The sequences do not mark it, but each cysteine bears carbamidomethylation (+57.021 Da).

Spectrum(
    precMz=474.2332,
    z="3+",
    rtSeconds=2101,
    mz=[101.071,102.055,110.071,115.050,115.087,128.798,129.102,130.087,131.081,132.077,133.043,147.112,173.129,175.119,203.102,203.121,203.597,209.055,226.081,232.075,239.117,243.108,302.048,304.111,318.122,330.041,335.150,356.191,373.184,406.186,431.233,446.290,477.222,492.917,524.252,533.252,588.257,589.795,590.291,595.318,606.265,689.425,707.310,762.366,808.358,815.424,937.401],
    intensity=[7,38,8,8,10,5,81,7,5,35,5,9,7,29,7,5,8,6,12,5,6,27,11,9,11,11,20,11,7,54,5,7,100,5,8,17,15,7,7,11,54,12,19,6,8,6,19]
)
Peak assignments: y4+ 477.222; y3+ 406.186; y5+ 606.265; immonium E 102.055; y1+ 175.119; b2+ 243.108; y2+ 335.150; y8+ 937.401; y6+ 707.310; y9++ 533.252; y5-H2O+ 588.257; b2-NH3+ 226.081; b3+ 356.191; y2-NH3+ 318.122; b5-H2O+ 595.318; y7+ 808.358; y3++ 203.597; y9-H2O++ 524.252; immonium Q 101.071; internal-TT 203.102; y10++ 589.795; y4++ 239.117; b7+ 815.424; internal-AC 232.075; immonium C(cam) 133.043
Proposed sequence: NQLKETTEAACR
Assignment confidence: 0.99
Theoretical neutral mass: 1419.6776 Da
Error: +0.1 ppm
Explained intensity: 66%
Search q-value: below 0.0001
Protein's organism: Homo sapiens
Measured neutral mass: 1419.678 Da
Order taken from the database: N1-Q2

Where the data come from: The study covers Homo sapiens and Mus musculus. The protein sample was treated with trypsin for digestion. Instrument of acquisition: Q Exactive.